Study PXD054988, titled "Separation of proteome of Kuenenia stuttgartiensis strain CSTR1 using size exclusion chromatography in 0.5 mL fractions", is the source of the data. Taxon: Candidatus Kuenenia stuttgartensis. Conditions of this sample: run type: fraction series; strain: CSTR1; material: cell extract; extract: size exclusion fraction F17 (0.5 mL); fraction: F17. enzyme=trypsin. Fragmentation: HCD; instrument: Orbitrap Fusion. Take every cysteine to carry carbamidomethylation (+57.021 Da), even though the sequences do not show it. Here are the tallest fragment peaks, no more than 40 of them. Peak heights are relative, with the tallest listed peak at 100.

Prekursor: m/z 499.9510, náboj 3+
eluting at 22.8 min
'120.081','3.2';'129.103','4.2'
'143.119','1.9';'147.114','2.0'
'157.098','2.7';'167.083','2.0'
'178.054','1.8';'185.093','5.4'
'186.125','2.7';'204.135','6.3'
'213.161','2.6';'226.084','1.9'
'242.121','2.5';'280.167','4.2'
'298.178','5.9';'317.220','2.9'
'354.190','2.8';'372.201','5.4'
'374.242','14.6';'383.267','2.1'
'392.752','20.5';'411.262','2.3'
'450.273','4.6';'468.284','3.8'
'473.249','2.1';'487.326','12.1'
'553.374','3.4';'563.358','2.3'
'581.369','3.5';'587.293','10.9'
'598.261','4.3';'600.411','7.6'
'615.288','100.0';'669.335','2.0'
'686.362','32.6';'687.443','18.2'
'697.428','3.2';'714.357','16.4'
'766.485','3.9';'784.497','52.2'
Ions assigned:
y1-H2O 129.103
y1 147.114
internal-PS-CO 157.098
internal-PS-H2O 167.083
internal-PS 185.093
y2-H2O 186.125
y2 204.135
b5-H2O(2+) 242.121
internal-PSI-H2O 280.167
internal-PSI 298.178
y3 317.220
b4-H2O 354.190
b4 372.201
y4 374.242
y8(2+) 392.752
internal-PSII 411.262
internal-PSIIG 468.284
y5 487.326
internal-PSIIGL 581.369
a6 587.293
b6-NH3 598.261
y6 600.411
b6 615.288
a7 686.362
y7 687.443
b7 714.357
y8-H2O 766.485
y8 784.497
Interpretation: RGGTENVPSIIGLGK, 99%
Mods: none
Elemental formula: C64H112N20O21
Monoisotopic mass: 1496.8311 Da
Mass error: +0.1 ppm
Explained intensity: 92%
Source protein: Cysteine desulfurase (nifS, Q1Q2D8)
Location: 233-247
Organism: Kuenenia stuttgartiensis
Neutral mass: 1496.831 Da